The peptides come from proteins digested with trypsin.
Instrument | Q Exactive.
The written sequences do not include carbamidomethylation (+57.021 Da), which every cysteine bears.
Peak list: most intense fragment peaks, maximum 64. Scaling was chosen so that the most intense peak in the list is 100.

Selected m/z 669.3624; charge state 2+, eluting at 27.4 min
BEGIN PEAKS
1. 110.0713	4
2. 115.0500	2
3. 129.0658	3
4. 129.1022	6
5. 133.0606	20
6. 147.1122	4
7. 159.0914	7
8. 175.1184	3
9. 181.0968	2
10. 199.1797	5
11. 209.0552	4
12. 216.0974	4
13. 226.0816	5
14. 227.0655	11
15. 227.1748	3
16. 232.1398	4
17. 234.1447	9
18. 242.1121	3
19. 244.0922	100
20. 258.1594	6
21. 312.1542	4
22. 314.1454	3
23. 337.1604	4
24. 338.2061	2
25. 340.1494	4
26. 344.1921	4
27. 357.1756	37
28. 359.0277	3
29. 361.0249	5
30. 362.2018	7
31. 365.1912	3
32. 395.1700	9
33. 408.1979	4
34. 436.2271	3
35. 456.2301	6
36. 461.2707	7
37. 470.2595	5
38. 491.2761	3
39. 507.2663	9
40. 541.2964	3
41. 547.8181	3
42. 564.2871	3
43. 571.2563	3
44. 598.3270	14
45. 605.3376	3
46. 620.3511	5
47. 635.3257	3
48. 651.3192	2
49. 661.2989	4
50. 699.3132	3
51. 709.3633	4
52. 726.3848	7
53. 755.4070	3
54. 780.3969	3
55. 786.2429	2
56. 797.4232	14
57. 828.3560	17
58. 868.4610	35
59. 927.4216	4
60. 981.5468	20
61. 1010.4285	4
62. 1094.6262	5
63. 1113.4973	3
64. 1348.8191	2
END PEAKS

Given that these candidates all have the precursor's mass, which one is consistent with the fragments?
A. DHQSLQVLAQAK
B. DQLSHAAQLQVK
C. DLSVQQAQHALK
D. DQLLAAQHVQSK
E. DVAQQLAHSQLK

Answer: D (DQLLAAQHVQSK). Counting the matched b and y ions gives 1 for A, 7 for B, 1 for C, 16 for D and 2 for E.

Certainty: almost certain
Peaks accounted for: 110.0713 is immonium H, 129.1022 is y1-18, 147.1122 is y1, 199.1797 is LL-28 internal, 216.0974 is a2, 226.0816 is b2-18, 227.0655 is b2-17, 227.1748 is LL internal, 234.1447 is y2, 244.0922 is b2, 337.1604 is AQH internal, 340.1494 is b3-17, 344.1921 is y3-18, 357.1756 is b3, 362.2018 is y3, 365.1912 is QHV internal, 408.1979 is AAQH internal, 436.2271 is AQHV internal, 461.2707 is y4, 470.2595 is b4, 491.2761 is y9^2+, 541.2964 is b5, 547.8181 is y10^2+, 598.3270 is y5, 709.3633 is y6-17, 726.3848 is y6, 780.3969 is y7-17, 797.4232 is y7, 868.4610 is y8, 981.5468 is y9, 1094.6262 is y10
Likely co-fragmented peptide: EPWVEQDSHGR (2+, m/z 670.30): 175.1184 is y1, 232.1398 is y2, 456.2301 is y4, 571.2563 is y5, 699.3132 is y6, 828.3560 is y7, 927.4216 is y8, 1113.4973 is y9